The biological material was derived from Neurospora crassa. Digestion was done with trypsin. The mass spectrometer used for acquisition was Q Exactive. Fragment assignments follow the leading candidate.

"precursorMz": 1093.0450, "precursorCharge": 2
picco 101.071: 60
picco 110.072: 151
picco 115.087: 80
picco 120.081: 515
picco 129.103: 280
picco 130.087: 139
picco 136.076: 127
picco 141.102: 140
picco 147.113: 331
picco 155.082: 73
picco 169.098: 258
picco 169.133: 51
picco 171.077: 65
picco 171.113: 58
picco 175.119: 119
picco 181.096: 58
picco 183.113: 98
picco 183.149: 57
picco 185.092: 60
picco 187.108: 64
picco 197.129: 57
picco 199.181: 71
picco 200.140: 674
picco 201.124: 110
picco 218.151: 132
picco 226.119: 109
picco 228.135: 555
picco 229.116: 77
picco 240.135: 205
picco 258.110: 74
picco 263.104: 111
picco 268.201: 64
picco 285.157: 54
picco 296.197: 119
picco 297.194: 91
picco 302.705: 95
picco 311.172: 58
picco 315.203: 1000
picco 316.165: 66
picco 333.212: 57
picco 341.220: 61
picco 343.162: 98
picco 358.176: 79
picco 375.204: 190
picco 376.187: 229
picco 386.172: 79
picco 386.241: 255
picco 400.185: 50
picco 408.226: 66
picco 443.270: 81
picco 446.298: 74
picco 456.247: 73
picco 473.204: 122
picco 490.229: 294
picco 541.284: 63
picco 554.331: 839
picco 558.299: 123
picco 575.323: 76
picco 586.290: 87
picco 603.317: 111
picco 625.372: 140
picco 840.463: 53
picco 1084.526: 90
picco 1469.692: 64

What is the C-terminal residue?
Lysine (K).

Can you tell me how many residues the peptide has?
It contains 21 residues.

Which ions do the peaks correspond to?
{"147.113": "y(1)", "218.151": "y(2)", "315.203": "y(3)", "386.241": "y(4)", "554.331": "y(6)", "625.372": "y(7)", "840.463": "y(9)", "1084.526": "y(11)", "1469.692": "y(15)", "228.135": "b(2)", "375.204": "b(3)", "490.229": "b(4)", "603.317": "b(5)", "129.103": "y(1)-H2O", "130.087": "y(1)-NH3", "201.124": "y(2)-NH3", "297.194": "y(3)-H2O", "358.176": "b(3)-NH3", "473.204": "b(4)-NH3", "586.290": "b(5)-NH3", "200.140": "a(2)", "575.323": "a(5)", "141.102": "internal-AP-CO", "169.098": "internal-AP", "171.113": "internal-LG", "240.135": "internal-APA", "263.104": "internal-FD", "285.157": "internal-LGN", "311.172": "internal-APAA", "376.187": "internal-LFD", "400.185": "internal-LGND", "408.226": "internal-PAAPA", "120.081": "immonium F"}

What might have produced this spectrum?
NLFDLLGNDVEDNTAPAAPAK
Reliability: very high, 99%

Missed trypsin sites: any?
There are none.

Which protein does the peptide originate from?
Hyaluronan/mRNA-binding protein domain-containing protein (NCU00225, Q7RZY6), residues 7 to 27.

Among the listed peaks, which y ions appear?
y1, y2, y3, y4, y6, y7, y9, y11 and y15.